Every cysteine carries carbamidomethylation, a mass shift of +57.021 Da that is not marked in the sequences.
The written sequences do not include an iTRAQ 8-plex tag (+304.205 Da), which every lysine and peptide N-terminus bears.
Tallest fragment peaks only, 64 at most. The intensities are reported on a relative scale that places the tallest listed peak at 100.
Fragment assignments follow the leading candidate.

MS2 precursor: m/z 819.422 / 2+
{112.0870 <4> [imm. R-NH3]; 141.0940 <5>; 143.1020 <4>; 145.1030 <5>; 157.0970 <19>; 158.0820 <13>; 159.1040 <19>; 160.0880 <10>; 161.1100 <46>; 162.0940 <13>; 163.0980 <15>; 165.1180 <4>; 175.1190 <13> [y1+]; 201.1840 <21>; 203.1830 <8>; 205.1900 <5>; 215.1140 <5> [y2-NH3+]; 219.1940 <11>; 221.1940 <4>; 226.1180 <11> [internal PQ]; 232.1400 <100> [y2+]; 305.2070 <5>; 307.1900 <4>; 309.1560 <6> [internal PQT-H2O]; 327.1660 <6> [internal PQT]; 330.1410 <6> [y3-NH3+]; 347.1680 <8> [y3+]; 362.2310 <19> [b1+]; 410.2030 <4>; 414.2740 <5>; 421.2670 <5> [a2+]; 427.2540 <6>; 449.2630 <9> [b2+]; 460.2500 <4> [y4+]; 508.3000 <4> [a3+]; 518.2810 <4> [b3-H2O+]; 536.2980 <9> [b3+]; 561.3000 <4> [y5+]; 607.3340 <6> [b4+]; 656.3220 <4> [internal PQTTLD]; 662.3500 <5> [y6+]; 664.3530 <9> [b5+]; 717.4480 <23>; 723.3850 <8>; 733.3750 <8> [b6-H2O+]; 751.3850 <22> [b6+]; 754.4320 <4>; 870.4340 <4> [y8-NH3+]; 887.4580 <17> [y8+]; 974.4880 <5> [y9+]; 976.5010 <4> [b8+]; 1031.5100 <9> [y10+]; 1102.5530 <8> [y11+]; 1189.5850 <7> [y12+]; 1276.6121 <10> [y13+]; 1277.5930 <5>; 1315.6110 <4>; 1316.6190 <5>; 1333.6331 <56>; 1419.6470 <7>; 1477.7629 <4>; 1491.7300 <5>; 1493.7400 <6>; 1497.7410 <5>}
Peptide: GSSAGSPQTTLDGR, secure
Molecular formula: C59[13C]7H112N21[15N]O26; Protein: Uncharacterized protein (PHATRDRAFT_44488, B7FUA4); Termini: one end was not made by the enzyme

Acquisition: The sample material stems from Phaeodactylum tricornutum. Digestion was done with trypsin. Data were collected on LTQ Orbitrap Velos.